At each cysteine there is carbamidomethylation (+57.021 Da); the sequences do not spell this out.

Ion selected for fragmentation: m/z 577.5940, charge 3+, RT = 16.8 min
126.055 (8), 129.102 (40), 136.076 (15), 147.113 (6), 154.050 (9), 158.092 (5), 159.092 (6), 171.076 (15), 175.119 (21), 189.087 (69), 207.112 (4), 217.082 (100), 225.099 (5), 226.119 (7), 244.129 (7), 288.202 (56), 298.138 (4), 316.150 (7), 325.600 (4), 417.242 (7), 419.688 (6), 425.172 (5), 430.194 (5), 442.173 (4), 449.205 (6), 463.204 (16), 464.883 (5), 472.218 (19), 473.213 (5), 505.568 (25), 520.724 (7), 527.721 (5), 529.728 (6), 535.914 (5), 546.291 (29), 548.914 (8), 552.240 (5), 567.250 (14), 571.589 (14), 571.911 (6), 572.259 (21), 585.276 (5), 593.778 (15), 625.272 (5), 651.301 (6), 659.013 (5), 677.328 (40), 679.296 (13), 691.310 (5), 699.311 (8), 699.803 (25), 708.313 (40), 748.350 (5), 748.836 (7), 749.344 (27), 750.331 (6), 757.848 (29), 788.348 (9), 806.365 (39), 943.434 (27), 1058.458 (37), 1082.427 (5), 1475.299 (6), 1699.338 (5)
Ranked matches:
* SEVNDKN[Deamidated]HEMEEIR, high, 99%
Mods: deamidation on N7
Molecular formula: C69H111N21O29S
Matched intensity: 74%
Protein match: Structural maintenance of chromosomes protein 1A (SMC1A, Q14683)
Observed mass: 1729.760 Da
Order taken from the database: S1-E2
Matched peaks:
mz,ion
217.08,b2
189.09,a2
288.20,y2
677.33,y5
708.31,y11 2+
806.37,y6
1058.46,y8
546.29,y4
757.85,y12 2+
749.34,y12-NH3 2+
943.43,y7
505.57,y12 3+
699.80,y11-NH3 2+
175.12,y1
472.22,y7 2+
463.20,b8 2+
593.78,y9 2+
571.59,parent-H2O 3+
788.35,b7
699.31,y11-H2O 2+
520.72,y8-H2O 2+
244.13,internal DK
748.84,y12-H2O 2+
417.24,y3
316.15,b3
529.73,y8 2+
651.30,y10 2+
571.91,parent-NH3 3+
527.72,b9 2+
158.09,y1-NH3
430.19,b4
585.28,y9-NH3 2+
298.14,b3-H2O

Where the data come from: Species: Homo sapiens. Sample conditions: strain: LoVo. Cleavage enzyme: trypsin. The method of fragmentation was HCD.